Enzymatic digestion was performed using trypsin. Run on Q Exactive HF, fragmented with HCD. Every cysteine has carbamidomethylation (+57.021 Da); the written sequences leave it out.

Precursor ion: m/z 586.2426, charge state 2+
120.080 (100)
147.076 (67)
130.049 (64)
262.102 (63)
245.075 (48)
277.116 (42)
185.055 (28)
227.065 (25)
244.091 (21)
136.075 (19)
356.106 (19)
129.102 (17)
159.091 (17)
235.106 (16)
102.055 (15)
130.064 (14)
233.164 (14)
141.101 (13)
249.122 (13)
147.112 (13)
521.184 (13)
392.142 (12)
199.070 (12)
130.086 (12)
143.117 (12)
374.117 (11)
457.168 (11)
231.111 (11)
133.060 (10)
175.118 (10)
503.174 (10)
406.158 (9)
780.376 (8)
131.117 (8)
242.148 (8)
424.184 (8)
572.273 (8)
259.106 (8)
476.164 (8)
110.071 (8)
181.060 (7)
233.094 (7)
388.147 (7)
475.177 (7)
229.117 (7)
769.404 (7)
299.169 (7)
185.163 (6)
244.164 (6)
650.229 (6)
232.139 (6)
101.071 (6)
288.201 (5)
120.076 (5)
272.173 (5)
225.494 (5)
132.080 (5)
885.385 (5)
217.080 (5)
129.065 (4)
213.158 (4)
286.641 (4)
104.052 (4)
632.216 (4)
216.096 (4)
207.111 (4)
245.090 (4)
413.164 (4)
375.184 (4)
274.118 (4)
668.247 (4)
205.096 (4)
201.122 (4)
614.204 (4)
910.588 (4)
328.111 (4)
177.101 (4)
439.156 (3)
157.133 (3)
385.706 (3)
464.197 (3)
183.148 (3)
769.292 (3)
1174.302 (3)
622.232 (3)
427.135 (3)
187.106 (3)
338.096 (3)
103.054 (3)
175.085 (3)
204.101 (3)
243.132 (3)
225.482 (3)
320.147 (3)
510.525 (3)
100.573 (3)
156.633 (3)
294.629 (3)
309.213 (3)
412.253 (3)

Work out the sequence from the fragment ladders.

The precursor ion (m/z 586.2426, charge 2+) has a neutral mass of 1170.471 Da.

Reading the y ions from the C-terminus, with water plus a proton (19.018) as the start:
y1 147.076: +128.058 = Q
y2 262.102: +115.026 = D
y3 375.184: +113.082 = L/I
The whole peptide (MH+) lies 796.29 above the last y ion, matching a gap, left open

The b ions, taken from the N-terminus, build up from a proton (1.007):
b2 245.075: +244.068 = a mass that would fit D + E
b3 374.117: +129.042 = E
b4 521.184: +147.067 = F
b5 650.229: +129.045 = E

b 650.229 plus y 375.184 differs from the neutral mass plus two protons by 147.07 = F

Partial sequence: [244.068]EFEFLDQ. Leu and Ile weigh the same, so both are written L.

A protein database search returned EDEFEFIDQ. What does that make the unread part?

244.068: ED, 244.070 by calculation
Its calculated mass is 1170.472 Da, and the precursor gives 1170.471.

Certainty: 99%
Assignments: 101.07 = Q immonium, 102.06 = a1, 120.08 = F immonium, 129.07 = y1-H2O, 130.05 = y1-NH3, 147.08 = y1, 201.12 = internal ID-CO, 217.08 = a2, 227.07 = b2-H2O, 229.12 = internal ID, 244.09 = y2-H2O, 245.08 = b2, 249.12 = internal EF-CO, 259.11 = internal EF-H2O, 262.10 = y2, 277.12 = internal EF, 356.11 = b3-H2O, 374.12 = b3, 375.18 = y3, 388.15 = internal EFE-H2O, 392.14 = internal DEF, 406.16 = internal EFE, 424.18 = internal FEF, 503.17 = b4-H2O, 521.18 = b4, 622.23 = a5, 632.22 = b5-H2O, 650.23 = b5